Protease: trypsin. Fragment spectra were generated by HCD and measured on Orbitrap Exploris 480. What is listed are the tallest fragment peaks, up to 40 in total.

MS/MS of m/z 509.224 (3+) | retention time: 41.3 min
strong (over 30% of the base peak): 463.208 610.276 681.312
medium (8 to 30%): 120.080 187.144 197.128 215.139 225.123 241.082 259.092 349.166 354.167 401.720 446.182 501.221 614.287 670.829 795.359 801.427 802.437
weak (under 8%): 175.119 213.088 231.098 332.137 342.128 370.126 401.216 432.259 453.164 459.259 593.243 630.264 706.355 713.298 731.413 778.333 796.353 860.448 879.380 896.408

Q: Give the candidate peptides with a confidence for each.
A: ELEEETNAFNC(pam)R [90%]

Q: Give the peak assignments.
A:
- y1+, 175.119
- y2+, 349.166
- y3+, 463.208
- y4+, 610.276
- y5+, 681.312
- y6+, 795.359
- y7+, 896.408
- b4+, 501.221
- b5+, 630.264
- y2-NH3+, 332.137
- y3-NH3+, 446.182
- y4-NH3+, 593.243
- y6-NH3+, 778.333
- y7-NH3+, 879.380
- b2-H2O+, 225.123
- b3-H2O+, 354.167
- b6-H2O+, 713.298
- a2+, 215.139
- internal ET-H2O, 213.088
- internal ET, 231.098
- internal EE-H2O, 241.082
- internal EE, 259.092
- immonium F, 120.080

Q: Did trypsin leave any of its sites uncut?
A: Missed sites: 0.

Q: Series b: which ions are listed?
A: b4 and b5.